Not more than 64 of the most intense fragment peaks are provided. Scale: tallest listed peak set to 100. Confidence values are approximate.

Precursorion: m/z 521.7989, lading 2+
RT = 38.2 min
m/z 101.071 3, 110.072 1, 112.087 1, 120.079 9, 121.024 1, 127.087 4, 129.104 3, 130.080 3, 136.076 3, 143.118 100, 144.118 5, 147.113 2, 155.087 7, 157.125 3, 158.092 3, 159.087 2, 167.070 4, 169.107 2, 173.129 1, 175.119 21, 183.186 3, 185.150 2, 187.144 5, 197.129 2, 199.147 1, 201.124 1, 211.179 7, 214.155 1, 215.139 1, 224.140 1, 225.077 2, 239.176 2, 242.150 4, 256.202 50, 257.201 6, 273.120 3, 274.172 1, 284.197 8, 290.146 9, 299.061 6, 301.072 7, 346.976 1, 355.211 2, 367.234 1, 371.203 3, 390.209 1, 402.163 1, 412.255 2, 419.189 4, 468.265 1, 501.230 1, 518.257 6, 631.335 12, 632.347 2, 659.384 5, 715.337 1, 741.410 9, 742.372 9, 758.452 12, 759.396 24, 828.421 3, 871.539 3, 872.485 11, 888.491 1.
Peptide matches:
#1 (cam)-LLQLVEDR (confidence 90%)
Precursor error: +1.3 ppm; Intensity explained: 65%; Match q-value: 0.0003; From protein: Probable ATP-dependent RNA helicase DDX5 (DDX5, P17844); Protein positions: 471-478; Organism: Homo sapiens; Neutral mass: 1041.583 Da
Identified fragments: a1 143.118; a2 256.202; y6 759.396; y1 175.119; y5 631.335; y7 872.485; y6-NH3 742.372; y2 290.146; b2 284.197; y4 518.257; int LQ 242.150; y3 419.189; immonium Q 101.071; y2-NH3 273.120; y1-NH3 158.092; b3 412.255; immonium R-NH3 112.087; int LQ-CO 214.155; y4-NH3 501.230; y3-NH3 402.163

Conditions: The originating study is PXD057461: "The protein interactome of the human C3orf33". The sample derives from Homo sapiens. Sample details: strain: U2OS; material: cells; genotype: stable expression of 3xFlag-tagged C3orf33; treatment: anti-Flag affinity purification; medium: DMEM high glucose with 10% FBS; extract: anti-Flag bead eluate (3xFlag peptide competition). Protease for the digest: trypsin. These spectra were measured on Q Exactive.